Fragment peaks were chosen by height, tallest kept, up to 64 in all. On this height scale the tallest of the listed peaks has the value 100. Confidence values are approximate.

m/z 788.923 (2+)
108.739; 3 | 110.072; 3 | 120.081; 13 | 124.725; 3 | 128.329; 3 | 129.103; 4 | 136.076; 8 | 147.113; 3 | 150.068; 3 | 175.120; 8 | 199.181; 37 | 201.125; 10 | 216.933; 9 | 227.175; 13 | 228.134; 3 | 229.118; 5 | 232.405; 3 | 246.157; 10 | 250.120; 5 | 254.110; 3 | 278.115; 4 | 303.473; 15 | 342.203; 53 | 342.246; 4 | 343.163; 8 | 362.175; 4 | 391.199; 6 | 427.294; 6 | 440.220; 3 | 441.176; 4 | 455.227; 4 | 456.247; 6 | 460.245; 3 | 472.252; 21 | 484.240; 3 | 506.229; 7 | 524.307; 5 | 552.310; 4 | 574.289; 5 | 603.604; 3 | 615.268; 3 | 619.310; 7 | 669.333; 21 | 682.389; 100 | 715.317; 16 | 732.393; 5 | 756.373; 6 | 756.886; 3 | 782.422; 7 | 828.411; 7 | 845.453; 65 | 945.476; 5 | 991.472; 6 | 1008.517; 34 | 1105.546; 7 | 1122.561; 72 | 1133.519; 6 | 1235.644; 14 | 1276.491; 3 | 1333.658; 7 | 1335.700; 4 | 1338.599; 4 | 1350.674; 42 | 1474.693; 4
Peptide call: IIDINYYPLPEAR - 99%
Modifications: none
Molecular formula: C74H113N17O21
Matched intensity: 71%
Bonds covered: 9 of 12
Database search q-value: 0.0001
Organism: Drosophila melanogaster
Peak assignments: 136.076 is immonium Y, 175.120 is y1, 199.181 is a2, 201.125 is internal ID-CO, 227.175 is b2, 228.134 is internal IN, 229.118 is internal ID, 246.157 is y2, 250.120 is internal NY-CO, 278.115 is internal NY, 342.203 is b3, 343.163 is internal DIN, 391.199 is internal INY, 441.176 is internal NYY, 455.227 is y4-NH3, 456.247 is internal IDIN, 472.252 is y4, 682.389 is y6, 732.393 is b6, 845.453 is y7, 1008.517 is y8, 1122.561 is y9, 1235.644 is y10, 1350.674 is y11

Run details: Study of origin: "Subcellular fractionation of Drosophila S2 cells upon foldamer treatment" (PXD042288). Species sampled: Drosophila melanogaster. Experimental condition: material: cultured cells; medium: Schneider's Drosophila medium; time: 48 h. The digestion used trypsin. Acquired on Q Exactive HF with HCD.